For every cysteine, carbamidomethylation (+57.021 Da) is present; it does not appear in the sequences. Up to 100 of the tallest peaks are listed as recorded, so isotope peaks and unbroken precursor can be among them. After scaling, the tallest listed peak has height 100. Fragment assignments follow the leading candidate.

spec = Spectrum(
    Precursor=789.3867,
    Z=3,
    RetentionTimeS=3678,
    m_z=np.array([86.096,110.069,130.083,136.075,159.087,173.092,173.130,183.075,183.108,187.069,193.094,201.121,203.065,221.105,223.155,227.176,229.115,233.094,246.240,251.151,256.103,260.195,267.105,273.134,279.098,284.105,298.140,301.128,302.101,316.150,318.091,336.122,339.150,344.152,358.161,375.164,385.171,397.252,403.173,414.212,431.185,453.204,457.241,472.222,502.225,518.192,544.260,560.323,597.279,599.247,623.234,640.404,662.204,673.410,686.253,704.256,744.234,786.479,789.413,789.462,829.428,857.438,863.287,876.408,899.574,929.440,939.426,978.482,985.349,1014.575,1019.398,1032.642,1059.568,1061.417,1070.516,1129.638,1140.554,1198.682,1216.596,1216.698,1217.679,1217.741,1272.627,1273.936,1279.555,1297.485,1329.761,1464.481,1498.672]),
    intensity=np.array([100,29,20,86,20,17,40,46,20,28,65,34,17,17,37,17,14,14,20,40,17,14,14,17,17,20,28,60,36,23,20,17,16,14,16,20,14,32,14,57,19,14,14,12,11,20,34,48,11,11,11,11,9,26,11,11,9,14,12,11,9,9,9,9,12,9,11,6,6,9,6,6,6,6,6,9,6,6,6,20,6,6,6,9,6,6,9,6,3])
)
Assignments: 86.096 L/I immonium; 110.069 H immonium; 130.083 y1-NH3; 136.075 Y immonium; 173.092 a2; 183.075 b2-H2O; 260.195 y2; 298.140 int. LSD-H2O; 302.101 int. DGE; 316.150 int. LSD; 318.091 int. SDD; 336.122 int. GYD; 344.152 int. DDI; 397.252 y3; 403.173 b4-H2O; 414.212 int. IYH; 431.185 int. DLSD; 518.192 b5-H2O; 560.323 y4; 673.410 y5; 704.256 b7-H2O; 786.479 y6; 899.574 y7; 1014.575 y8; 1019.398 b10-H2O; 1129.638 y9; 1198.682 y10-H2O; 1216.698 y10; 1329.761 y11
Match: EAGYDGELSDLSDDILIYHLK (almost certain)
Modified residues: none
Elemental formula: C105H160N24O38
Theoretical neutral mass: 2365.1325 Da
Error: +2.4 ppm
Explained intensity: 45%
Backbone bonds with an ion: 10 of 20
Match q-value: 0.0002
Residues whose order the peaks leave open: E1-D10, L20-K21

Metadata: Proteins were proteolysed with trypsin.